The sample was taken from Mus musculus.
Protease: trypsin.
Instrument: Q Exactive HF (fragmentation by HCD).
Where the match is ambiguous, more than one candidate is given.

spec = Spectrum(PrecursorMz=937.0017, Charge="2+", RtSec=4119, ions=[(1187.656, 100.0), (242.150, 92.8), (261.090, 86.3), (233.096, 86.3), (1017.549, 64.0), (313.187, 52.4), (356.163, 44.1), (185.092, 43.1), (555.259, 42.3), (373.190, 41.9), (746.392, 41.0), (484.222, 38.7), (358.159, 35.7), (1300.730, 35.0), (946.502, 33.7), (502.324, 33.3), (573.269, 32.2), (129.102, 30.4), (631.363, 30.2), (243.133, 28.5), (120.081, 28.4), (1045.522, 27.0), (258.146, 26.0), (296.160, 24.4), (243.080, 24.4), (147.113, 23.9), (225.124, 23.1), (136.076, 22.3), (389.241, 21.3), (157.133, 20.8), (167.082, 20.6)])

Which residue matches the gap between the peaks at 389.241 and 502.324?
The difference is 113.083, which corresponds to leucine or isoleucine (L/I), residue mass 113.084.

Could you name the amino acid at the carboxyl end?
Lysine, symbol K.

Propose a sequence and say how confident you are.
{"EMLQALGLASIDELIEK": 0.99}

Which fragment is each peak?
y1 147.113 | y3 389.241 | y4 502.324 | y5 631.363 | y6 746.392 | y8 946.502 | y9 1017.549 | y11 1187.656 | y12 1300.730 | b2 261.090 | b5 573.269 | y1-H2O 129.102 | y2-H2O 258.146 | b2-H2O 243.080 | b3-H2O 356.163 | b4-H2O 484.222 | b5-H2O 555.259 | a2 233.096 | internal EL-H2O 225.124 | internal LQ 242.150 | internal EL 243.133 | internal LQA 313.187 | internal IDE 358.159 | internal MLQ 373.190

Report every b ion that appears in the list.
b2 and b5.

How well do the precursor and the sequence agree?
The calculated m/z is 937.0030, so the error is -1.4 ppm.

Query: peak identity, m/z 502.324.
mz=502.324; ion=y4; description=the last 4 residues (LIEK), charge 1+

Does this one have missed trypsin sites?
Missed cleavages: none.